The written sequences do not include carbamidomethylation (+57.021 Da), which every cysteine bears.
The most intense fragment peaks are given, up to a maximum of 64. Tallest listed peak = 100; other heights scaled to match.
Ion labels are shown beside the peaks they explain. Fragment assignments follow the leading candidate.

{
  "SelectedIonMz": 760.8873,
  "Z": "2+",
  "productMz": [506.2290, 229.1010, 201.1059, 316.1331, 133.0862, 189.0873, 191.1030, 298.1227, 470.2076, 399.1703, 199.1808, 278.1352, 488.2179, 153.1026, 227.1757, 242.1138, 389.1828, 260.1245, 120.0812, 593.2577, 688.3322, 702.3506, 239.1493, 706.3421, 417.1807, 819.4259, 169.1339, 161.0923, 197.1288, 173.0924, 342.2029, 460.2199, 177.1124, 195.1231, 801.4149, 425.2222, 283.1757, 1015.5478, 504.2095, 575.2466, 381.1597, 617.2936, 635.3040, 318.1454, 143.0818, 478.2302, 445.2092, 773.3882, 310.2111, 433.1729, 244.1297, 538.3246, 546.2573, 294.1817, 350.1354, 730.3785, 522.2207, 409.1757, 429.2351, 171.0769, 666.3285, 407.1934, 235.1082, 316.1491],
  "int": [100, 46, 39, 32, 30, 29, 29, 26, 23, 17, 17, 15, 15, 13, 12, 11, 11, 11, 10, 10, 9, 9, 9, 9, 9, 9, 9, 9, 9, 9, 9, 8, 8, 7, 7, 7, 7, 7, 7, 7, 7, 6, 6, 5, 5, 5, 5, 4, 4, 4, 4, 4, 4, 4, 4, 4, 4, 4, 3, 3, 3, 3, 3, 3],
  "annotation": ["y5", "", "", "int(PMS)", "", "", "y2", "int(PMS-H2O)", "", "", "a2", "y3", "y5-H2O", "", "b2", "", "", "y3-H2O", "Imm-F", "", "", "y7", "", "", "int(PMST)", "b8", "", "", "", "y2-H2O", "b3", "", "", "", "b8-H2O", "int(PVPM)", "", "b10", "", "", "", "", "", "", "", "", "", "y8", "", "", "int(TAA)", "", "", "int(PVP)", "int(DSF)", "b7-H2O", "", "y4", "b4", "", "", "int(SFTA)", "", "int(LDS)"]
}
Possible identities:
1. ILDSFTAAPVPMSTA: 0.99
Molecular formula: C68H109N15O22S
Monoisotopic mass: 1519.7592 Da
Intensity explained: 48%
Source protein: Protein SON (Son, Q9QX47)
Precursor neutral mass: 1519.760 Da
Order not shown by the fragments: F5-A7, P9-V10, T14-A15

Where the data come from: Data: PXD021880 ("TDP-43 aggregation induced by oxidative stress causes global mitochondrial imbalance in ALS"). In terms of species, the sample is from Mus musculus. Peptides were produced with trypsin as the protease. Which instrument? Q Exactive HF. These are deconvoluted peaks, so an ion of higher charge, the precursor included, can appear at its 1+ m/z.